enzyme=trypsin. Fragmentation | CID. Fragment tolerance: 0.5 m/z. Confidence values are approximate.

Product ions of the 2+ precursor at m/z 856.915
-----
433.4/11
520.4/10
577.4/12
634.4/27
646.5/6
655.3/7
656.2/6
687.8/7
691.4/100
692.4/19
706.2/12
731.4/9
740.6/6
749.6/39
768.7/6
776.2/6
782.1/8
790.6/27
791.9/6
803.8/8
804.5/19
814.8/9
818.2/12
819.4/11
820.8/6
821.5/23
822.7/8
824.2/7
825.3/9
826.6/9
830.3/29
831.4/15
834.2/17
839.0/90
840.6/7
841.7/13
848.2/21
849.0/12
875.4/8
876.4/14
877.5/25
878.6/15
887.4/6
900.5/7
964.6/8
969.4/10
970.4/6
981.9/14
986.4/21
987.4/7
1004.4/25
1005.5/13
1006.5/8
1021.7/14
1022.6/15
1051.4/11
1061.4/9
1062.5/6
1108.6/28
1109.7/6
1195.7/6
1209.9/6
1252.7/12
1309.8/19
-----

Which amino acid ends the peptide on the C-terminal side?
K = lysine.

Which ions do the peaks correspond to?
y2 (433.4), y3 (520.4), y4 (577.4), y5 (634.4), y14-H2O++ (646.5), y14++ (655.3), y6 (691.4), b8 (692.4), y15++ (706.2), b9-H2O (731.4), y16-H2O++ (740.6), y16++ (749.6), y7 (790.6), p-H2O++ (848.2), y8 (877.5), y8 isotope (878.6), y9 (964.6), b12-H2O (1004.4), y10 (1021.7), b12 (1022.6), y11 (1108.6), y11 isotope (1109.7), y12 (1195.7), y13 (1252.7), y14 (1309.8)

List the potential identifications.
TNSTGGSSGSSVGGGSGK[TMT6plex]
Estimated confidence: very strong, 99%

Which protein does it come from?
ELKS/Rab6-interacting/CAST family member 1 (ERC1, Q8IUD2), residues 35 to 52.

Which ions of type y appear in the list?
y2, y3, y4, y5, y6, y7, y8, y9, y10, y11, y12, y13, y14, y15 and y16.